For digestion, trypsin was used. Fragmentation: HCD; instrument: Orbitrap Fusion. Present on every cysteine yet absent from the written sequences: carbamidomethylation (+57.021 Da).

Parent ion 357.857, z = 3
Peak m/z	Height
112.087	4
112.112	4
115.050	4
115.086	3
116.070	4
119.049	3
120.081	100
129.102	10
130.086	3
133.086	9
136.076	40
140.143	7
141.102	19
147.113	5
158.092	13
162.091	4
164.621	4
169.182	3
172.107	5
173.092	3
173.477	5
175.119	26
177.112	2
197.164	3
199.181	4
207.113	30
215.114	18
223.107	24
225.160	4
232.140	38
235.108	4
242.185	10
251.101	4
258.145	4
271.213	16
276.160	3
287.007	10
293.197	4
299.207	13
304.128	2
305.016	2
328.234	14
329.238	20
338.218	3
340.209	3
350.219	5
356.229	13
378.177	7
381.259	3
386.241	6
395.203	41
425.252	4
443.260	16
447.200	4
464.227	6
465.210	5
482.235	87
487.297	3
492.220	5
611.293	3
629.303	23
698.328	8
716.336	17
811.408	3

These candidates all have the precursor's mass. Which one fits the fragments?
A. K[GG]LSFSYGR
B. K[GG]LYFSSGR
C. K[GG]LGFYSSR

A

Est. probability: 99%
Marked peaks:
imm. R-NH3: 112.087
imm. F: 120.081
imm. Y: 136.076
y1-NH3: 158.092
y1: 175.119
int. SF-CO: 207.113
y2-NH3: 215.114
int. SY-CO: 223.107
y2: 232.140
int. SF: 235.108
int. SY: 251.101
a2: 328.234
b2-H2O: 338.218
b2: 356.229
y3-NH3: 378.177
y3: 395.203
b3-H2O: 425.252
b3: 443.260
y4-H2O: 464.227
y4-NH3: 465.210
y4: 482.235
y5-H2O: 611.293
y5: 629.303
y6-H2O: 698.328
y6: 716.336
y7-H2O: 811.408